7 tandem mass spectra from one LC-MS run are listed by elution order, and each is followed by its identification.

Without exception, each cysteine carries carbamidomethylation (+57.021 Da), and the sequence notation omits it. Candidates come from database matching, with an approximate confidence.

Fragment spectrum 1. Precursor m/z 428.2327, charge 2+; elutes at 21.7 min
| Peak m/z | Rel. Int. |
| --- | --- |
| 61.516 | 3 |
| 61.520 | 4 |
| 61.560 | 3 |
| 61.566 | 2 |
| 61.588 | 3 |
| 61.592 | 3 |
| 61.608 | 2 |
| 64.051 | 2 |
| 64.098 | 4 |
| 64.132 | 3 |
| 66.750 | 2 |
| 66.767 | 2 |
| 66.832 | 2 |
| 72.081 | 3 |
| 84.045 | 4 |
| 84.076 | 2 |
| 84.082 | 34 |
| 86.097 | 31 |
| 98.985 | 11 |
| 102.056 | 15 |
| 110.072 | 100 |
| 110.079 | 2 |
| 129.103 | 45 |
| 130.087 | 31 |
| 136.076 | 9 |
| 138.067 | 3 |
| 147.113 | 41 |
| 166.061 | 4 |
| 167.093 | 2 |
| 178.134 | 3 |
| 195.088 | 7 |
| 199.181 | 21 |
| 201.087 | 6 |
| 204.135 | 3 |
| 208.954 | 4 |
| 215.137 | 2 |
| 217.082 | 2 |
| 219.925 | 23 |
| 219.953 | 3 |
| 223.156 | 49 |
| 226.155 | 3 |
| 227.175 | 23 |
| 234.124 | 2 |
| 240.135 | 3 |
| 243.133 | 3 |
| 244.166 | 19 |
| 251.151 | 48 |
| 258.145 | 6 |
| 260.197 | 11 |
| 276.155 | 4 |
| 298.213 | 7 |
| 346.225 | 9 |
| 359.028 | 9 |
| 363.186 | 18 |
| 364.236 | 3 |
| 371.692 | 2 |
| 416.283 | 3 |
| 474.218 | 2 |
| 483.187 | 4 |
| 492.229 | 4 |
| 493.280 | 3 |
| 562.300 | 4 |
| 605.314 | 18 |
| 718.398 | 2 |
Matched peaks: y1 +K 147.11, y2 +E 276.16, y3 +S 363.19, y4 +E 492.23, y5 +L 605.31, y6 +L 718.40, b2 +HL 251.15, b3 +L 364.24, b4 +E 493.28, y1-H2O 129.10, y1-NH3 130.09, y2-H2O 258.15, y4-H2O 474.22, b3-H2O 346.23, b5-H2O 562.30, a2 223.16, int LL-CO 199.18, int LE-CO 215.14, int ES 217.08, int LL 227.18, int LE 243.13, immonium E-H2O 84.05, immonium K-NH3 84.08, immonium L/I 86.10, immonium E 102.06, immonium H 110.07
Leading candidate: HLLESEK (confidence 99%)
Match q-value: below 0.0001

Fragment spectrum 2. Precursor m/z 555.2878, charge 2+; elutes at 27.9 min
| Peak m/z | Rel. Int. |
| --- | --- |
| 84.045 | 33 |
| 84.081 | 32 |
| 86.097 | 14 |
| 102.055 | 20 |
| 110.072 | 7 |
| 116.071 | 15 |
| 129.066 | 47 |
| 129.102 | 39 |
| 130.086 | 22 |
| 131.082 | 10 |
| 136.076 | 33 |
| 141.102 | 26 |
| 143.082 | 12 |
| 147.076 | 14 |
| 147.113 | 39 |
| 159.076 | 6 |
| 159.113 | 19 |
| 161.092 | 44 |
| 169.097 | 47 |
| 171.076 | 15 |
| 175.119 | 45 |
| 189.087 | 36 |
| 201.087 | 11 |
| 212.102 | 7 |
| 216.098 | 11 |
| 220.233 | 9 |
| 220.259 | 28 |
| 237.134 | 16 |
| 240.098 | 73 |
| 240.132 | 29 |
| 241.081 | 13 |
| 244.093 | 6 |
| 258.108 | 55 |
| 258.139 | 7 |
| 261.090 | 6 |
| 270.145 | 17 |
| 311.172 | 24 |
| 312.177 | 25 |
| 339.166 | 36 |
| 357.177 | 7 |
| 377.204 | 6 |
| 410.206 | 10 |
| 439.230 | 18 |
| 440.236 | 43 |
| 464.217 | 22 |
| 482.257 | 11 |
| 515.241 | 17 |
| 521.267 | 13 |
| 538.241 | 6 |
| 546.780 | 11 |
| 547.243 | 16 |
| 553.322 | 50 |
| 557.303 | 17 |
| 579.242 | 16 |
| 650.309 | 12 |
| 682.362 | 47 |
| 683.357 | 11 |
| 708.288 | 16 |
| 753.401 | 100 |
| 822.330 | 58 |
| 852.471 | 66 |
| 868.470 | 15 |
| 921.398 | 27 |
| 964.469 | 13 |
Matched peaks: y1 +R 175.12, y2 +H 312.18, y3 +Q 440.24, y4 +L 553.32, y5 +E 682.36, y6 +A 753.40, y6++ 377.20, y7 +V 852.47, b2 +EQ 258.11, b3 +V 357.18, y8-NH3++ 482.26, b2-H2O 240.10, b2-NH3 241.08, b3-H2O 339.17, b4-H2O 410.21, a1 102.06, prec-NH3++ 546.78, int AE 201.09, immonium E-H2O 84.05, immonium L/I 86.10, immonium H 110.07
Leading candidate: EQVAELQHR (confidence 99%)
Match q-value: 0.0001
Organism: Drosophila melanogaster
Likely co-fragmented peptide: TSVNEDGMEK/2 at m/z 555.24, with y1 147.11, b2 189.09, y4 464.22, y5 579.24, y6 708.29, y7 822.33, y8 921.40

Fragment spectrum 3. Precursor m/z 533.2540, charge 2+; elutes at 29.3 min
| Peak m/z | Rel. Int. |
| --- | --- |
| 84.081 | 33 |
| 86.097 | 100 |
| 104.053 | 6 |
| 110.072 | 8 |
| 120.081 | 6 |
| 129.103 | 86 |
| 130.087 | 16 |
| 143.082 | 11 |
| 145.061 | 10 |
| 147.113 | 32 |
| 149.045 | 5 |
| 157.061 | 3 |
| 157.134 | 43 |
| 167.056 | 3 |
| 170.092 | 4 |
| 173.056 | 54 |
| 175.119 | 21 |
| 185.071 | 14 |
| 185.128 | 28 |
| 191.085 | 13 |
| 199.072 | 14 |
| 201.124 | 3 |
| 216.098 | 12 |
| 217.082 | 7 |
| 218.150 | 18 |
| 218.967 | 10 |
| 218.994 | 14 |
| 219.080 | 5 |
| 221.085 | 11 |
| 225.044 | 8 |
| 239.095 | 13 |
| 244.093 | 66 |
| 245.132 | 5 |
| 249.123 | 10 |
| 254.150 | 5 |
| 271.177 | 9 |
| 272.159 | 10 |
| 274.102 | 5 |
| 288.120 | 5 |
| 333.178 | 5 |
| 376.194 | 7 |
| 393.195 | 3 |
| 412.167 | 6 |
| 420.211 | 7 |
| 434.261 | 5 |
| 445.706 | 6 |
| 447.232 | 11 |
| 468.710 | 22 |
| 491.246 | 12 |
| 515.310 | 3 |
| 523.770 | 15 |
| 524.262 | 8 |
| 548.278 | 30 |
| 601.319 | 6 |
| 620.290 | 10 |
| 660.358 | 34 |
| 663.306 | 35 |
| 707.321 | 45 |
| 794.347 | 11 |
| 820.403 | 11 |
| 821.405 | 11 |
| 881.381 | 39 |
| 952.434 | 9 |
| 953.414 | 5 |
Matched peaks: y1 +R 175.12, y3 +SN 376.19, y4 +A 447.23, y5 +T 548.28, y6 +D 663.31, y7 +M 794.35, y8 +S 881.38, b2 +LA 185.13, b3 +S 272.16, b3-H2O 254.15, a2 157.13, int DTA 288.12, immonium L/I 86.10, immonium M 104.05
Leading candidate: LASMDTASNR (confidence 99%)
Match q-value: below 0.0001
Organism: Drosophila melanogaster
Likely co-fragmented peptide: DGAISEASDAK/2 at m/z 532.25, with y1 147.11, b2 173.06, y2 218.15, b3 244.09, y3 333.18, y4 420.21, y5 491.25, y6 620.29, y7 707.32, y8 820.40

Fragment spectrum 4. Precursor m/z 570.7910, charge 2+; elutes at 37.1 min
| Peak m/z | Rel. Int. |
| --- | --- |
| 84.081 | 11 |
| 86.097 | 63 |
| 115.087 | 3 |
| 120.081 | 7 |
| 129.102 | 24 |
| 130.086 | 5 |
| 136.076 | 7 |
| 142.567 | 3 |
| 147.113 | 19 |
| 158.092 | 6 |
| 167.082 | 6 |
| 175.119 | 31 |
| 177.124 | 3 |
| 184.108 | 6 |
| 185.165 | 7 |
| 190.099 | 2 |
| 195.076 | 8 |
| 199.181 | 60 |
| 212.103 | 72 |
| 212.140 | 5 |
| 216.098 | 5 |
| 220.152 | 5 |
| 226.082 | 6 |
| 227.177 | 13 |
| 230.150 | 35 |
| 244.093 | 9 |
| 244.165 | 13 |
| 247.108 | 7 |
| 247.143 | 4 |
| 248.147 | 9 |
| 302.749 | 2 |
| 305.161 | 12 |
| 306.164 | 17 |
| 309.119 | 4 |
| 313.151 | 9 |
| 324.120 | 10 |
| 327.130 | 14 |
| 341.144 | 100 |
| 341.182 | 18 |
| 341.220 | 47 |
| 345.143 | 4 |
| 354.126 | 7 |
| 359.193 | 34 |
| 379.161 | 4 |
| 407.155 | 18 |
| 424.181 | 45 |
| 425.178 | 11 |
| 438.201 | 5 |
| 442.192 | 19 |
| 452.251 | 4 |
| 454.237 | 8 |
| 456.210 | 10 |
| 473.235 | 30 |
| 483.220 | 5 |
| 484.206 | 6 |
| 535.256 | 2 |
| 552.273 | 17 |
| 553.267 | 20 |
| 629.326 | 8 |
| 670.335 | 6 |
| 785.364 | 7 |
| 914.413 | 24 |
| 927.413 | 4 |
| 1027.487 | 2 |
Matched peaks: y1 +K 147.11, y2 +P 244.17, y3 +P 341.22, y6 +AEE 670.34, y7 +D 785.36, y8 +E 914.41, y9 +I 1027.49, b2 +LI 227.18, y1-H2O 129.10, y1-NH3 130.09, y4-H2O 452.25, a2 199.18, immonium K-NH3 84.08, immonium L/I 86.10
Leading candidate: LIEDAEEPPK (confidence 99%)
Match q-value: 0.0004
Organism: Drosophila melanogaster

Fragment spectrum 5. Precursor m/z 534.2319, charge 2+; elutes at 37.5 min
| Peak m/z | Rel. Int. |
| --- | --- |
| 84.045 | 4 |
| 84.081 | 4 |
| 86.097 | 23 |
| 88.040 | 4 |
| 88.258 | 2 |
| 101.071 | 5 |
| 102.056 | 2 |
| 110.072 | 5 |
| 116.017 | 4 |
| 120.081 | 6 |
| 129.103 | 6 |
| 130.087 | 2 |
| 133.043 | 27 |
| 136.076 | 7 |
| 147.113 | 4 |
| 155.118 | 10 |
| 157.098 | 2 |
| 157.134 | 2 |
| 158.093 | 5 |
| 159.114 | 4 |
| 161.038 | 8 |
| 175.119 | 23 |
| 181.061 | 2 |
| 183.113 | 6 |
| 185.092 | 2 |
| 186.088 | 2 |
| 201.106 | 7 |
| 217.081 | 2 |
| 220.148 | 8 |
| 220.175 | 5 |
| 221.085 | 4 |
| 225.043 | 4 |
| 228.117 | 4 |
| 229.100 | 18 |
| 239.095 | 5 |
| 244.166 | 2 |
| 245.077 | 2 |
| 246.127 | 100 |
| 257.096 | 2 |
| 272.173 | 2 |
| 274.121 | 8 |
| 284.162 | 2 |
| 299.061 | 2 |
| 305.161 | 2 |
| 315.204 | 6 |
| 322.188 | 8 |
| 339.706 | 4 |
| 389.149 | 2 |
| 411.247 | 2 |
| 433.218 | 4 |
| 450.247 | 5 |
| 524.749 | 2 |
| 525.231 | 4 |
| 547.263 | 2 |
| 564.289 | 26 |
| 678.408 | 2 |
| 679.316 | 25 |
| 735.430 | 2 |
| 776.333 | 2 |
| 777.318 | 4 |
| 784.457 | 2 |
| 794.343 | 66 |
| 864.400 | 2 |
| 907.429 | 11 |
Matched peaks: y1 +R 175.12, y2 +F 322.19, y3 +Q 450.25, y4 +N 564.29, y5 +D 679.32, y6 +D 794.34, y7 +L 907.43, b2 +CL 274.12, b3 +D 389.15, y1-NH3 158.09, y2-NH3 305.16, y3-NH3 433.22, y4-NH3 547.26, y6-H2O 776.33, y6-NH3 777.32, a1 133.04, a2 246.13, prec-H2O++ 525.23, immonium Q-NH3 84.05, immonium L/I 86.10, immonium D 88.04, immonium Q 101.07, immonium F 120.08
Leading candidate: CLDDNQFR (confidence 99%)
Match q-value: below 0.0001
Organism: Drosophila melanogaster

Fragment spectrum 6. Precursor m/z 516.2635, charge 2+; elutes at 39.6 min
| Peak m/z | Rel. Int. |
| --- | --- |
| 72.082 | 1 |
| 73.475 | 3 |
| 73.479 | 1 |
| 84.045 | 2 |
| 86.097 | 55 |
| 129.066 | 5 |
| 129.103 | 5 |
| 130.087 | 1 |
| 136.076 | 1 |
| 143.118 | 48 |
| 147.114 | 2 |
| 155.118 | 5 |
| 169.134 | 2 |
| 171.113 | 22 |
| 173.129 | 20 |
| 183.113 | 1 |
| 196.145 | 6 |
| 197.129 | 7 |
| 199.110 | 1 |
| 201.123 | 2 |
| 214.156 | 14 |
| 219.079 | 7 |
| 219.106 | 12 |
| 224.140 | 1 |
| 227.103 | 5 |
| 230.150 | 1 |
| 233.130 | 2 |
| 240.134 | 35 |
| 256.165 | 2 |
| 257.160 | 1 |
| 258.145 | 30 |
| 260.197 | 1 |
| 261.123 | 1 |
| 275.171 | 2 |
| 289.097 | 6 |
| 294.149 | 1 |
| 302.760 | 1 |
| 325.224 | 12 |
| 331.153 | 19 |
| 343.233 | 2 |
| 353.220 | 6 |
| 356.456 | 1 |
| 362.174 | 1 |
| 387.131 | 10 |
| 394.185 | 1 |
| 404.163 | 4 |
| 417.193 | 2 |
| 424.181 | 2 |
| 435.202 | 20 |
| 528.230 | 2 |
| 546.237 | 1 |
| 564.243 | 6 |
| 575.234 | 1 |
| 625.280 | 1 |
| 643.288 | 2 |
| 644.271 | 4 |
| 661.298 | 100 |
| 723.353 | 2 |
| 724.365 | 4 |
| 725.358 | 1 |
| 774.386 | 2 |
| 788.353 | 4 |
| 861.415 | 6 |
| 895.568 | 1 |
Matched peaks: y1 +K 147.11, y2 +Q 275.17, y3 +C 435.20, y4 +E 564.24, y5 +P 661.30, y5++ 331.15, y6 +I 774.39, y7 +S 861.42, b2 +GL 171.11, b3 +S 258.15, y1-H2O 129.10, y1-NH3 130.09, y2-H2O 257.16, y3-H2O 417.19, y4-H2O 546.24, y5-H2O 643.29, y5-NH3 644.27, b3-H2O 240.13, b4-H2O 353.22, a2 143.12, a3 230.15, int LS-CO 173.13, int LS-H2O 183.11, int PE-CO 199.11, int LS 201.12, int PE 227.10, int CQ 289.10, int PEC 387.13, immonium E-H2O 84.05, immonium L/I 86.10
Leading candidate: GLSIPECQK (confidence 99%)
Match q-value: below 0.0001

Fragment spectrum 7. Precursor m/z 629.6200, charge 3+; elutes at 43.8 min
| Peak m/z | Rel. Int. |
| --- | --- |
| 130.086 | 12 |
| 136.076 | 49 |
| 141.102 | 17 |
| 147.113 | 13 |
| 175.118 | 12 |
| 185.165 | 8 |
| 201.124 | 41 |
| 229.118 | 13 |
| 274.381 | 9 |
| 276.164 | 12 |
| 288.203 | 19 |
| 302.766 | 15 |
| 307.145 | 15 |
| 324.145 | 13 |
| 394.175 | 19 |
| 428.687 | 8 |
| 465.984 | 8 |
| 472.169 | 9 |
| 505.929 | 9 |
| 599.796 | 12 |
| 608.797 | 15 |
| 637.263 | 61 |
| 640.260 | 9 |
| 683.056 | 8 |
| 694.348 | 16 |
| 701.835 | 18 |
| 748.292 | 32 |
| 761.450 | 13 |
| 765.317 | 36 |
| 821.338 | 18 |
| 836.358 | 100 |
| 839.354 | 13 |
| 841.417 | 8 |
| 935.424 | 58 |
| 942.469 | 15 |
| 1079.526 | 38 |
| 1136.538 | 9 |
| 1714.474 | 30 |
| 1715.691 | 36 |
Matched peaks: y1 +K 147.11, y2 +C 307.15, y3 +S 394.18, y5 +NE 637.26, y6 +Q 765.32, y7 +A 836.36, y8 +V 935.42, b2 +VE 229.12, b8 839.35, y1-NH3 130.09, y6-NH3 748.29, b8-H2O 821.34, a2 201.12, immonium Y 136.08
Leading candidate: VEDSGTYSIVAQNESCK (confidence 99%)
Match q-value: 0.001
Organism: Drosophila melanogaster

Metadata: Sample from Drosophila melanogaster. Recorded for this sample: material: flight muscle. Proteolysis was carried out with trypsin. Run on Q Exactive HF, fragmented with HCD.